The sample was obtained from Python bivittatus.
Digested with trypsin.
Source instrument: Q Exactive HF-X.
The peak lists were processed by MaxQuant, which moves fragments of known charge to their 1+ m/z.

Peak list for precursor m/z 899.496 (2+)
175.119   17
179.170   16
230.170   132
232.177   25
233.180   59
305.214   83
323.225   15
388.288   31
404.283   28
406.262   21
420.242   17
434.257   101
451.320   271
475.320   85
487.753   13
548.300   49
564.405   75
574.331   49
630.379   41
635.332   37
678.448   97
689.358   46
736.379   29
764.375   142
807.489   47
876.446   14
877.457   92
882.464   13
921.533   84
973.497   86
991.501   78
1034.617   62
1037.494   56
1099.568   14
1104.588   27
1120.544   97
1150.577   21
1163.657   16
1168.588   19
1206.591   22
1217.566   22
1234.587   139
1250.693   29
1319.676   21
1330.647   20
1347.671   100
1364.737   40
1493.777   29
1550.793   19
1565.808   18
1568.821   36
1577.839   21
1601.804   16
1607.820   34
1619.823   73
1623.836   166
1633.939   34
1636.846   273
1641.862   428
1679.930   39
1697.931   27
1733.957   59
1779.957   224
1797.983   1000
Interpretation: (+304.21)-ENSELNENIK(+304.21), probability 0.99
Modified residues: a TMTpro tag on the N-terminus and a TMTpro tag on K10
Molecular formula: C64[13C]14H130N16[15N]4O27
Calculated mass: 1796.9765 Da
Protein match: non-specific serine/threonine protein kinase (ROCK1, A0A9F5MXX4)
Residues: 960-969
Species: Python bivittatus
Measured neutral mass: 1796.977 Da
Peak annotations: 451.32 (y(1)); 564.41 (y(2)); 678.45 (y(3)); 807.49 (y(4)); 921.53 (y(5)); 1034.62 (y(6)); 1163.66 (y(7)); 1250.69 (y(8)); 1364.74 (y(9)); 434.26 (b(1)); 548.30 (b(2)); 635.33 (b(3)); 764.38 (b(4)); 877.46 (b(5)); 991.50 (b(6)); 1120.54 (b(7)); 1234.59 (b(8)); 1347.67 (b(9)); 973.50 (b(6)-H2O); 1217.57 (b(8)-NH3); 1330.65 (b(9)-NH3); 406.26 (a(1)); 736.38 (a(4)); 1206.59 (a(8)); 1319.68 (a(9)); 1797.98 (p); 305.21 (tag ion)